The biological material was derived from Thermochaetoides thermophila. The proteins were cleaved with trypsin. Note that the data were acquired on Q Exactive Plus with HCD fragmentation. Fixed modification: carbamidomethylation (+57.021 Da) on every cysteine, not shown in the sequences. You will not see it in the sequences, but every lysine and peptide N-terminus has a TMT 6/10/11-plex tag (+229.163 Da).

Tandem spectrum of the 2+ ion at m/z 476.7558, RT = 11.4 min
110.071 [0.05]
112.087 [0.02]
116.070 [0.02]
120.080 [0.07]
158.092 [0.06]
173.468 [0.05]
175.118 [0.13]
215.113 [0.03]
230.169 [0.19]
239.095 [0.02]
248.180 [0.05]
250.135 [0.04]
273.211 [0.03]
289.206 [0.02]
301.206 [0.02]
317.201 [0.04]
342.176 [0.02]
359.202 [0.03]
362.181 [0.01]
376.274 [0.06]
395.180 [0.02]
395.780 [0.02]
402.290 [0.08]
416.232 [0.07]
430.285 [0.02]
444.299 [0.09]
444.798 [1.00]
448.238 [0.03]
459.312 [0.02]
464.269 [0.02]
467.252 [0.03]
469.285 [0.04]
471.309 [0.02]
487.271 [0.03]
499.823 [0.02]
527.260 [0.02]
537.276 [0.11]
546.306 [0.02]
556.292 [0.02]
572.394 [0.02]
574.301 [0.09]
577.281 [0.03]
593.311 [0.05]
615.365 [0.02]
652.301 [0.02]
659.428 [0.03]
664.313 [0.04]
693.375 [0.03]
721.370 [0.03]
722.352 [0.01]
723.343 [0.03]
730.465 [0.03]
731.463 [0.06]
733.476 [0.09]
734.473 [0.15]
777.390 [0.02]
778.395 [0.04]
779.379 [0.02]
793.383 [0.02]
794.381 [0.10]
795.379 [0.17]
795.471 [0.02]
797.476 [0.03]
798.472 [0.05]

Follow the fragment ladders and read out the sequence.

The precursor, m/z 476.7558 with charge state 2+, has neutral mass 951.497 Da.

The y-ion series, read from the C-terminus, with a start of 19.018 (water plus a proton):
y1 175.118: +156.100 = R
y? 537.276: +362.158 = an open gap
y? 652.301: +115.025 = a gap consistent with D
From the last y ion to the whole peptide (MH+): 300.20 = A with the terminal +229.16

For the b series, read from the N-terminus and start from a proton (1.007):
b1 301.206: +300.199 = A with the terminal +229.16
b2 416.232: +115.026 = a gap consistent with D
b3 487.271: +71.039 = A
b4 574.301: +87.030 = S
b5 721.370: +147.069 = F
b6 778.395: +57.025 = G
Remainder from the last b ion to MH+ minus water: 156.10 = R

Partial sequence: A<gap 115.026>ASFGR.

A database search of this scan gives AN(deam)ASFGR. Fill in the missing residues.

115.026: N(deam), 115.027 by calculation
Peptide mass: 951.498 Da (calculated).

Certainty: 99%
Ion assignments:
intact tag	230.169
y(1)	175.118
y(5)	537.276
b(4)	574.301
imm(F)	120.080
b(2)	416.232
y(1)-NH3	158.092
b(6)	778.395
a(5)	693.375
b(5)	721.370
b(3)	487.271
y(2)-NH3	215.113
a(1)	273.211
imm(R-NH3)	112.087
b(4)-H2O	556.292
y(6)	652.301
a(4)	546.306
b(1)	301.206
y(3)-NH3	362.181